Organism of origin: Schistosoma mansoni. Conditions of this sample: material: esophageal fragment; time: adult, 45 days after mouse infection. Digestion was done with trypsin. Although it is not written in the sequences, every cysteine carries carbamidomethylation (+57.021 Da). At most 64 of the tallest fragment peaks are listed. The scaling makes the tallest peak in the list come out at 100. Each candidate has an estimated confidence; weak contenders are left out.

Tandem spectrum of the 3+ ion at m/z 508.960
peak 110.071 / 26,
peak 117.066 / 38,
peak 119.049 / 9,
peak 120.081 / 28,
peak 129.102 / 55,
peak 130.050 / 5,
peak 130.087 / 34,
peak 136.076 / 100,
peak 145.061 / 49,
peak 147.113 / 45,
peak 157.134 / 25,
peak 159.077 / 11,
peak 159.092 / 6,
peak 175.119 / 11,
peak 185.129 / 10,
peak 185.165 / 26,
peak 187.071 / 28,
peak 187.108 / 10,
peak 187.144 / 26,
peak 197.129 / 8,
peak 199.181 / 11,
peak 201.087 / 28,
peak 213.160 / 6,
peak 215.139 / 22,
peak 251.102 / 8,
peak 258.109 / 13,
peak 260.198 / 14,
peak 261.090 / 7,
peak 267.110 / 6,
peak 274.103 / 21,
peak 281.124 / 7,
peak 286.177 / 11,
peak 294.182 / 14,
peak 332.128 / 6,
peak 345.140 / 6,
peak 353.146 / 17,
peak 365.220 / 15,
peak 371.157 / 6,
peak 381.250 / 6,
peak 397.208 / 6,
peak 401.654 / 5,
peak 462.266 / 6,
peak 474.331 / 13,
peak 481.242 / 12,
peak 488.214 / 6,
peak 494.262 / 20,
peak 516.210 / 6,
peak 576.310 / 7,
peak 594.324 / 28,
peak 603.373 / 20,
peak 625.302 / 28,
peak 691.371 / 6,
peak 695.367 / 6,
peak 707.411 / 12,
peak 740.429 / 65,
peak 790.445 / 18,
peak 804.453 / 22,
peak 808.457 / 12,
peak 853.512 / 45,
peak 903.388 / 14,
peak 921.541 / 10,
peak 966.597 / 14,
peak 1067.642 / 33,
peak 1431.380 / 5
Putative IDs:
1) SGEAITLIHETLLK (0.99)
Modifications: none
Formula: C68H117N17O22
Calculated monoisotopic mass: 1523.8559 Da
Intensity explained: 45%
Bond coverage: 12 of 13
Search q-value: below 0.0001
Measured neutral mass: 1523.858 Da
Residues whose order the peaks leave open: S1-G2
Annotated peaks:
m/z 147.113: y1
m/z 260.198: y2
m/z 187.144: y3++
m/z 474.331: y4
m/z 603.373: y5
m/z 740.429: y6
m/z 853.512: y7
m/z 966.597: y8
m/z 1067.642: y9
m/z 145.061: b2
m/z 274.103: b3
m/z 345.140: b4
m/z 129.102: y1-H2O
m/z 130.087: y1-NH3
m/z 117.066: a2
m/z 258.109: internal-GEA
m/z 286.177: internal-AIT
m/z 481.242: internal-IHET
m/z 110.071: H immonium